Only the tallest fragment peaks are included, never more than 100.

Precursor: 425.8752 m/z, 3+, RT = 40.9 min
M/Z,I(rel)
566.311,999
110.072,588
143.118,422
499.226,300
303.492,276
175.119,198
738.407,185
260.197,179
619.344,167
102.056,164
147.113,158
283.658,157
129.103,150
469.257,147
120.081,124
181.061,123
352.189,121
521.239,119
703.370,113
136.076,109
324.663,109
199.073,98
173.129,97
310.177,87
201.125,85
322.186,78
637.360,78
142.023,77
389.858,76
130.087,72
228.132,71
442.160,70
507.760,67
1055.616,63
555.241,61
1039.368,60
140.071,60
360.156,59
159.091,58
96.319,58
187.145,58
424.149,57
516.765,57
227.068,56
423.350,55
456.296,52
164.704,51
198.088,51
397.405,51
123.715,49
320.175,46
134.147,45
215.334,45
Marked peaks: 175.119 -> y1, 322.186 -> y2, 469.257 -> y3, 566.311 -> y4, 283.658 -> y4 2+, 703.370 -> y5, 352.189 -> y5 2+, 516.765 -> y8 2+, 507.760 -> y8-H2O 2+, 227.068 -> b2-NH3, 442.160 -> b4-H2O, 555.241 -> b5-H2O, 173.129 -> int(SI-CO), 201.125 -> int(SI), 102.056 -> imm E, 110.072 -> imm H, 120.081 -> imm F
Matches:
#1 QDESIHPFFR (99%)
Modifications: none
Formula: C58H82N16O17
Share of listed intensity explained: 46%
Cleavages seen: 6 of 9
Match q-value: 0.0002
Species: Drosophila melanogaster
Neutral mass: 1274.604 Da

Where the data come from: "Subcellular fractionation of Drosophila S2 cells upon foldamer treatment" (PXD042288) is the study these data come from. Organism: Drosophila melanogaster. Sample conditions: material: cultured cells; medium: Schneider's Drosophila medium; time: 48 h. Digest: trypsin. Fragment spectra were generated by HCD and measured on Q Exactive HF.